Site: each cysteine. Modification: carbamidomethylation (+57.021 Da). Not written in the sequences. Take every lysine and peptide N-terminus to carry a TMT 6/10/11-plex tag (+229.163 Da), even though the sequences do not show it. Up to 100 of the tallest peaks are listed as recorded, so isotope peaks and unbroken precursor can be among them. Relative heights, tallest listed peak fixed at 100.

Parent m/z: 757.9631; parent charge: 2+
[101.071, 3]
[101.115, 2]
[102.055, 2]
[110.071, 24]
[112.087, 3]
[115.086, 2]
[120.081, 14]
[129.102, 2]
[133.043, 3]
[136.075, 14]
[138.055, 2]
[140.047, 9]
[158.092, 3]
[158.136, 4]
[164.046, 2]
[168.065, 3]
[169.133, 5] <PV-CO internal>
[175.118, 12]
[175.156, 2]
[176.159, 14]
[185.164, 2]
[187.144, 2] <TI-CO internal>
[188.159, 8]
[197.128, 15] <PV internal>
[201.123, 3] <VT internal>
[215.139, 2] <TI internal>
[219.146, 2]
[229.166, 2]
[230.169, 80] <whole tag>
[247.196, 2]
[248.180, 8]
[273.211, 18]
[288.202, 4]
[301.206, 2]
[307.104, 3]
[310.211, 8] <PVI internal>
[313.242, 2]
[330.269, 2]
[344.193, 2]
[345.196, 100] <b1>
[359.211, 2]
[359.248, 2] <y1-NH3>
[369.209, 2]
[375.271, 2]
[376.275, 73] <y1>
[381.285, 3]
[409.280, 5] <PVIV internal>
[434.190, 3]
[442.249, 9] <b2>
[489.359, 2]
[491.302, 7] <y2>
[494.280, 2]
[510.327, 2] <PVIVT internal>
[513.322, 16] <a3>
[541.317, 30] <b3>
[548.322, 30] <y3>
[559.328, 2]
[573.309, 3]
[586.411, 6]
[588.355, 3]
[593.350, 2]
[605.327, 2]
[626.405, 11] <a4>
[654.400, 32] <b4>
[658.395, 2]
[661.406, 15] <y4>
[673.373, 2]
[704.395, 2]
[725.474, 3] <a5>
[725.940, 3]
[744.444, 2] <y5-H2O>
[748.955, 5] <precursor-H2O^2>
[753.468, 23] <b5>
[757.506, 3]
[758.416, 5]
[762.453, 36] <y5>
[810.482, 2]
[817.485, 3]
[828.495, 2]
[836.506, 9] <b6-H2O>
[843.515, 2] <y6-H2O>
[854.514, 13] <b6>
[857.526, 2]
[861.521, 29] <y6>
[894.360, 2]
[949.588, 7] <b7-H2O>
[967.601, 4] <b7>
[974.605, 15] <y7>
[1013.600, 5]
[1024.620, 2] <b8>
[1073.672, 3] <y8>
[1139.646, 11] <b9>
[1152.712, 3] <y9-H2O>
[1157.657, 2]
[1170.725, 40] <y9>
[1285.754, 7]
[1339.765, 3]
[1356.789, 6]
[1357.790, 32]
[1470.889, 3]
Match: DPVIVTIGDK
Est. probability: 0.99
Competing matches: none
PTMs: only the fixed ones
Chemical formula: C63[13C]8H121N13[15N]2O20
Calculated monoisotopic mass: 1513.9121 Da
Backbone bonds with an ion: 9 of 9
Neutral mass: 1513.912 Da

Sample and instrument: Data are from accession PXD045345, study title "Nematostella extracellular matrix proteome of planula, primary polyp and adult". The sample was prepared from Nematostella vectensis. The sample: material: decellularized mesoglea (extracellular matrix). Digest: trypsin. Note that the instrument was Q Exactive.